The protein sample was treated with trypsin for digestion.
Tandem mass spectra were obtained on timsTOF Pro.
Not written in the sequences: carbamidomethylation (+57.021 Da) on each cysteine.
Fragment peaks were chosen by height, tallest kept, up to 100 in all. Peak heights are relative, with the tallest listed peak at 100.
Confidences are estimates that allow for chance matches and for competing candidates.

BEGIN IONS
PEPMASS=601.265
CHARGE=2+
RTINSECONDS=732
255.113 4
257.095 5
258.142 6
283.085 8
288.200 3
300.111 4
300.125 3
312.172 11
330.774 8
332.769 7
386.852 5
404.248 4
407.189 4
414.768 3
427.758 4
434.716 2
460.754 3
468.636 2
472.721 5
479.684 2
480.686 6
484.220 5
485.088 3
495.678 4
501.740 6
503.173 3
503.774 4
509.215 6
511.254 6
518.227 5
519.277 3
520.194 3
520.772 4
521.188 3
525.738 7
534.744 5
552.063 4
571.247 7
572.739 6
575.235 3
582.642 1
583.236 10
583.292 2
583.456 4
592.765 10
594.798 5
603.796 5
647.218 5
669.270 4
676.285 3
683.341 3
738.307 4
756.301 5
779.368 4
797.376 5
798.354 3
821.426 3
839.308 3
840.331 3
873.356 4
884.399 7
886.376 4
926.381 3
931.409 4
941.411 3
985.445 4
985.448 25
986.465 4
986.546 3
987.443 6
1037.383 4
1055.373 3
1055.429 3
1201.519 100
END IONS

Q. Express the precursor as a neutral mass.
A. 1200.515 Da = 2 × (m/z − 1.00728).

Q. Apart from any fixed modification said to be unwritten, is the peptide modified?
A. No, none.

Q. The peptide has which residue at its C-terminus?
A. Lysine [K].

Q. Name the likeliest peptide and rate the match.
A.
1. DTTSDYDKEK, near certain, 99%

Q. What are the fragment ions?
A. [(258.14, "y2-H2O"), (300.13, "b3-H2O"), (404.25, "y3"), (484.22, "y8-H2O++"), (519.28, "y4"), (520.19, "b5"), (534.74, "y9-H2O++"), (779.37, "y6-H2O"), (797.38, "y6"), (884.40, "y7"), (926.38, "b8"), (985.45, "y8"), (1055.43, "b9"), (1201.52, "precursor")]